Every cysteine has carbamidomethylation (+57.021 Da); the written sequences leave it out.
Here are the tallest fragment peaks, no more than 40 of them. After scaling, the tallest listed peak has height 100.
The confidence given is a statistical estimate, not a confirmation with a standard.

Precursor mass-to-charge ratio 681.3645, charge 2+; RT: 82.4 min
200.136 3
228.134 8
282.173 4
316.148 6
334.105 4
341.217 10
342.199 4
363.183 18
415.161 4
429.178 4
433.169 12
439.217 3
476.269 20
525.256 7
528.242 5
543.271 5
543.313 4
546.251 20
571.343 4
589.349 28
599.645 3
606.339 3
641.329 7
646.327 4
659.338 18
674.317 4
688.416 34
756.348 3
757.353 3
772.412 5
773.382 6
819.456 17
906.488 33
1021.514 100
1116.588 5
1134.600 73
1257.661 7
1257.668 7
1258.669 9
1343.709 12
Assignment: NLLDSMVLITDK, 99%
Mods: none
Monoisotopic mass: 1360.7272 Da
Error: -9.4 ppm
Explained intensity: 78%
Species: Bos taurus
Neutral mass: 1360.714 Da
Peak annotations:
363.183,y3
476.269,y4
589.349,y5
688.416,y6
819.456,y7
906.488,y8
1021.514,y9
1134.600,y10
228.134,b2
341.217,b3
543.271,b5
674.317,b6
773.382,b7
571.343,y5-H2O
1116.588,y10-H2O
439.217,b4-NH3
525.256,b5-H2O
756.348,b7-NH3
200.136,a2
316.148,int LDS
334.105,int DSM
342.199,int LLD
433.169,int DSMV

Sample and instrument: Organism of origin: Bos taurus. The sample: strain: Holstein (donor dams); material: pooled embryos; setting: developed in vivo; time: 8-12 cell stage. Protease for the digest: trypsin. Spectra from timsTOF Pro.